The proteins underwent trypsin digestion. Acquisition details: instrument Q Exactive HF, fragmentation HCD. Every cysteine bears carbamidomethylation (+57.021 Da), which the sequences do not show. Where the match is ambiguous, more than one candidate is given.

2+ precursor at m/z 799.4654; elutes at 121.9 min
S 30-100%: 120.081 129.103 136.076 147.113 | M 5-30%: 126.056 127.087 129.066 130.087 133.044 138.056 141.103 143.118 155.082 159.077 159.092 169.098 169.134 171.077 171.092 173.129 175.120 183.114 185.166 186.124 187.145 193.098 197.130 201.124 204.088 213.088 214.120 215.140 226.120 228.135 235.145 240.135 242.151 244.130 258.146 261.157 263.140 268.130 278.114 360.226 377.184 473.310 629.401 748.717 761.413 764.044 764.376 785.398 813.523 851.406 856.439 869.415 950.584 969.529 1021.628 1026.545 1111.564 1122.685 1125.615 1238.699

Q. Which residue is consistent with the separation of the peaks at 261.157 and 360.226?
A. With a residue mass of 99.068, valine (V) matches the gap of 99.069.

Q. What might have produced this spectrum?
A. VYNVTAHALGVIVNK (prob. 0.99)

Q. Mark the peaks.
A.
ion	m/z
y1	147.113
y2	261.157
y3	360.226
y4	473.310
y6	629.401
y8	813.523
y9	950.584
y10	1021.628
b2	263.140
b3	377.184
b7	785.398
b8	856.439
b9	969.529
b10	1026.545
b11	1125.615
b12	1238.699
y1-18	129.103
y1-17	130.087
y2-17	244.130
a2	235.145
internal-VT-28	173.129
internal-VT-18	183.114
internal-NV-28	186.124
internal-VT	201.124
internal-NV	214.120
internal-ALG	242.151
internal-YN	278.114
Imm-Y	136.076

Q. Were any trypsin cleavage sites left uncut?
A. There are none.

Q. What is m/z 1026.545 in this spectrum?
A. m/z 1026.545 = b10; the first 10 residues (VYNVTAHALG), charge 1+.

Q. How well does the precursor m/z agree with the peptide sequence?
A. Error +10.9 ppm vs. calculated m/z 799.4567.